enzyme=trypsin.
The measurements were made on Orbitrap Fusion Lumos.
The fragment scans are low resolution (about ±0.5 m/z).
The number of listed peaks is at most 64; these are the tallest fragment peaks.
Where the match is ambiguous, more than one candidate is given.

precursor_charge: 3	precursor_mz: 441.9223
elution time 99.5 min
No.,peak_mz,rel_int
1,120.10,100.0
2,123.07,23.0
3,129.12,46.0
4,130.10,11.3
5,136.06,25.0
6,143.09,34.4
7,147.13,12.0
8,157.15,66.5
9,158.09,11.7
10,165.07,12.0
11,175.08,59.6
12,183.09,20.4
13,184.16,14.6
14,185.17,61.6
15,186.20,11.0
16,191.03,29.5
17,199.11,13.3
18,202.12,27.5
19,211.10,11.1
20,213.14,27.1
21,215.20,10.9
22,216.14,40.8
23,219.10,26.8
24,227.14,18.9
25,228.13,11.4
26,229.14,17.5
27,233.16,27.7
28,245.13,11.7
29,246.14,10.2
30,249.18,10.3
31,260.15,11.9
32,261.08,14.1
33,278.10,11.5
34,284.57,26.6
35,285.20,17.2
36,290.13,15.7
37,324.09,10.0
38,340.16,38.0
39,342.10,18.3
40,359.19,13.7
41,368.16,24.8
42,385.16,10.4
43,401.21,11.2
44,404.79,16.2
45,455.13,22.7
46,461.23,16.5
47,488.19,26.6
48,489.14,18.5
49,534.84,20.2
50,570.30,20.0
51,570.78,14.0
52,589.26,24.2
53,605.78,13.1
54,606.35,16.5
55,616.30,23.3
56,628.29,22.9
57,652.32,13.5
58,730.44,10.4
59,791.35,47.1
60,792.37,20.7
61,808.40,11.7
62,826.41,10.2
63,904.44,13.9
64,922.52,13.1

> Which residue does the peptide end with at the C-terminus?
Arginine, written R.

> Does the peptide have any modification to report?
No modifications to list.

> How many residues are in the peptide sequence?
Residues: 11.

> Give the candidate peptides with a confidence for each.
LAAFIYNLSRR
Assignment confidence: 0.99

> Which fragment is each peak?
[(120.10, "F immonium"), (157.15, "a2 or y1-H2O"), (185.17, "b2"), (175.08, "y1"), (216.14, "y5 3+"), (340.16, "b6 2+"), (136.06, "Y immonium"), (534.84, "y8 2+"), (570.30, "y9 2+"), (461.23, "y7 2+"), (404.79, "y6 2+"), (605.78, "y10 2+"), (808.40, "y6"), (401.21, "y3-NH3"), (385.16, "b4-H2O")]

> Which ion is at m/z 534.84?
Ion y8 2+ is the peak at m/z 534.84: the last 8 residues (FIYNLSRR), charge 2+.

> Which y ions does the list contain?
y1, y5, y6, y7, y8, y9 and y10.

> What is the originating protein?
Fumarate and nitrate reduction regulatory protein (fnr, P0A9E7), residues 170 to 180.